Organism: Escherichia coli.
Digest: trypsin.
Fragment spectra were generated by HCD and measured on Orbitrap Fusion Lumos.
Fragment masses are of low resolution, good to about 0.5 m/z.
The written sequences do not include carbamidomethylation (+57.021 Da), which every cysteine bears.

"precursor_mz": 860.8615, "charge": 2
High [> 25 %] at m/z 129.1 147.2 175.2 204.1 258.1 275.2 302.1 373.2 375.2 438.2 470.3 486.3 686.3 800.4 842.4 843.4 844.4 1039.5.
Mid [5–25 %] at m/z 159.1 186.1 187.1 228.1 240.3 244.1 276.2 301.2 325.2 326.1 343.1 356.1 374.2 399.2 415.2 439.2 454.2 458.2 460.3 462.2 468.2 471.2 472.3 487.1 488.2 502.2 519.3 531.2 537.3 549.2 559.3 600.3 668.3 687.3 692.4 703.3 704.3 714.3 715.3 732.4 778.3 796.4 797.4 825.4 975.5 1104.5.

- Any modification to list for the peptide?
  Yes, the peptide carries oxidation on M9 and oxidation on M12.

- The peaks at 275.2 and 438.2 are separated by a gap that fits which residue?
  That is a gap of 163.0, so it matches tyrosine (Y) (residue mass 163.1).

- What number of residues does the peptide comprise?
  Length: 17 residues.

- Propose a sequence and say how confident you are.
  GTSDQEGGM(ox)ASM(ox)VYAGK
Match confidence: 99%

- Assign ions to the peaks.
  y1-H2O: 129.1
y1: 147.2
b2: 159.1
y2-H2O: 186.1
y2-NH3: 187.1
y2: 204.1
b3-H2O: 228.1
y3-NH3: 258.1
y3: 275.2
b4-H2O: 343.1
y4: 438.2
y4 M+1: 439.2
b5-NH3: 472.3
y5-H2O: 519.3
y5: 537.3
b6-H2O: 600.3
a8: 704.3
b8-H2O: 714.3
b8: 732.4
y8-NH3: 825.4
y8: 842.4

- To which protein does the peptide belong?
  Uncharacterized protein YgeY (ygeY, P65809), residues 111 to 127.

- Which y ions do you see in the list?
  y1, y2, y3, y4, y5 and y8.